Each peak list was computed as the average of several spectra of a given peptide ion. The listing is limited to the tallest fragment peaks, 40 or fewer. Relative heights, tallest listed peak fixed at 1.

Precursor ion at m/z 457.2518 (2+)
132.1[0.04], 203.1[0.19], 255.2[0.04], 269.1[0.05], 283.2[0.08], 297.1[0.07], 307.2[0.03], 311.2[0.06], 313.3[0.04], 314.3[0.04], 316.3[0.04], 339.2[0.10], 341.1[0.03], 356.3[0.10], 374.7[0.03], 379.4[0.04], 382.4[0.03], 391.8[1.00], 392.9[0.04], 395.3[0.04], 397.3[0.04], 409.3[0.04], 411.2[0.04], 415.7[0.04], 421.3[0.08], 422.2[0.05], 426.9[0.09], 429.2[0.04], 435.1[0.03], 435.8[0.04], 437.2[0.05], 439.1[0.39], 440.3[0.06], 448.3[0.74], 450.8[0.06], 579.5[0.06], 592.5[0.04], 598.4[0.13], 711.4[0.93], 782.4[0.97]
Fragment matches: 598.4 -> y4; 711.4 -> y5; 356.3 -> y5^2; 782.4 -> y6; 391.8 -> y6^2; 203.1 -> b2; 316.3 -> b3; 429.2 -> b4; 411.2 -> b4-H2O; 448.3 -> precursor-H2O^2
Likeliest peptide: MALIYFR [high, 98%]
Modified residues: none; Molecular formula: C44H68N10O9S; Calculated mass: 912.4891 Da; Cleavages seen: 4 of 6; Protein: Chitin synthase regulatory factor 2 (chr2, O94486); Location: 303-309; Species: Schizosaccharomyces pombe

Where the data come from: The sample under study is from Schizosaccharomyces pombe. How were the ions fragmented? By CID. Fragments were measured at unit resolution, so match them within 0.5 m/z.